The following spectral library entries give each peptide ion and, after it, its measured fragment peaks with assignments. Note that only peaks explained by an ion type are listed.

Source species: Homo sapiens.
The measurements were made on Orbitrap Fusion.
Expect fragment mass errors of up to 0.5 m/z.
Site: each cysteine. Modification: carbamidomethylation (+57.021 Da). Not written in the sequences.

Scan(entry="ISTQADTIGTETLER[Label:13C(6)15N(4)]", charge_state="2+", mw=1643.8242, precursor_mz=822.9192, mzs=np.array([173.1, 185.1, 201.1, 284.1, 314.1, 528.3, 573.3, 657.4, 663.4, 700.4, 758.4, 797.4, 815.4, 816.4, 928.4, 1029.5, 1030.5, 1126.5, 1127.5, 1144.5, 1145.5, 1197.5, 1215.5, 1216.5, 1343.6, 1344.6]), intensities=np.array([124, 246, 141, 146, 71, 142, 71, 95, 77, 84, 141, 72, 999, 462, 310, 448, 312, 75, 84, 595, 446, 78, 564, 469, 100, 88]), label=["a2", "y1", "b2", "b3-H2O", "y2", "y4", "y10^2", "y5", "y12-H2O^2", "b7-NH3", "y6", "y7-H2O", "y7", "y7 13C", "y8", "y9", "y9 13C", "y10-H2O", "y10-NH3", "y10", "y10 13C", "y11-H2O", "y11", "y11 13C", "y12", "y12 13C"])
How sure: 99%

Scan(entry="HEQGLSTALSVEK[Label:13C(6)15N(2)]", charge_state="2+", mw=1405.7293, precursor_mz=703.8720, mzs=np.array([137.0, 155.1, 239.2, 249.0, 266.1, 267.1, 284.1, 377.2, 383.2, 470.3, 565.4, 583.3, 654.4, 806.4, 824.4, 919.4, 937.5, 1006.5, 1012.4, 1024.5, 1123.6, 1124.5, 1140.6, 1141.6, 1269.5, 1270.6]), intensities=np.array([893, 682, 505, 298, 418, 999, 490, 455, 284, 336, 284, 223, 168, 191, 476, 177, 166, 334, 270, 217, 324, 200, 313, 278, 212, 204]), label=["y1-H2O", "y1", "a2", "b2-H2O", "y2-H2O", "b2", "y2", "b3-H2O or b7^2", "y3", "y4", "b5 or y5-H2O", "y5", "y6", "b8-H2O", "b8", "b9-H2O", "b9", "b10-H2O", "y10", "b10", "b11", "b11 13C", "y11", "y11 13C", "y12", "y12 13C"])
How sure: 99%